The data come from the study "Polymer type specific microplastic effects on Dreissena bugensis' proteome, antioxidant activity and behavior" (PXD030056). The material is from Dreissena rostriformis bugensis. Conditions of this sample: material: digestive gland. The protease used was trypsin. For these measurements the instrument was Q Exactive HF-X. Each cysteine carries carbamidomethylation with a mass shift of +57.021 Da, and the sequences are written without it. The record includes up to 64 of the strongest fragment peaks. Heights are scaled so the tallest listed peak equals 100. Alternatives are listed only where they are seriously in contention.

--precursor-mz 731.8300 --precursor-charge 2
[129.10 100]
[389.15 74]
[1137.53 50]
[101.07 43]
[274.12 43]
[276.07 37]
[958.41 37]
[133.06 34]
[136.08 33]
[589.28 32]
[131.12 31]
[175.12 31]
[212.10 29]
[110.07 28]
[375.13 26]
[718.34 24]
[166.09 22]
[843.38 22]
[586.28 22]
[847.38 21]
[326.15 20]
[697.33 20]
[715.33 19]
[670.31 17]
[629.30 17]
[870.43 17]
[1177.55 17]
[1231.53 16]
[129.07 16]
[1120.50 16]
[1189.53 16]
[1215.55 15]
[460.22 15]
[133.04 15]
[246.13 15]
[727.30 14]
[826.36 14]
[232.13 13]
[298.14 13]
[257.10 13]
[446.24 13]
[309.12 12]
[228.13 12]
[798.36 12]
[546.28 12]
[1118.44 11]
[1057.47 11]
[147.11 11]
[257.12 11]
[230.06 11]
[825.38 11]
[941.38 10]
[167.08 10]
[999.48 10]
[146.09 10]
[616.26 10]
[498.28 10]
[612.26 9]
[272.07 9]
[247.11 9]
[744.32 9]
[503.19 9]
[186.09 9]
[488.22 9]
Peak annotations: {"133.06": "y1", "232.13": "y2", "546.28": "y5", "718.34": "y7", "847.38": "y8", "1189.53": "y11", "274.12": "b2", "389.15": "b3", "488.22": "b4", "1231.53": "b11", "616.26": "b11++", "958.41": "y9-NH3", "1057.47": "y10-NH3", "727.30": "b6-H2O", "246.13": "a2", "460.22": "a4", "375.13": "internal CDV", "503.19": "internal CDVQ", "101.07": "Imm-Q", "133.04": "Imm-C(cam)"}
Candidate sequences:
- ICDVQEGDKADVN [99%]
Modifications: only the fixed ones
Mass error: +3.3 ppm
Bond coverage: 8 of 12
Protein match: Aldehyde dehydrogenase (DPMN_143499, A0A9D4GH85)
Location: 44-56
Measured neutral mass: 1461.645 Da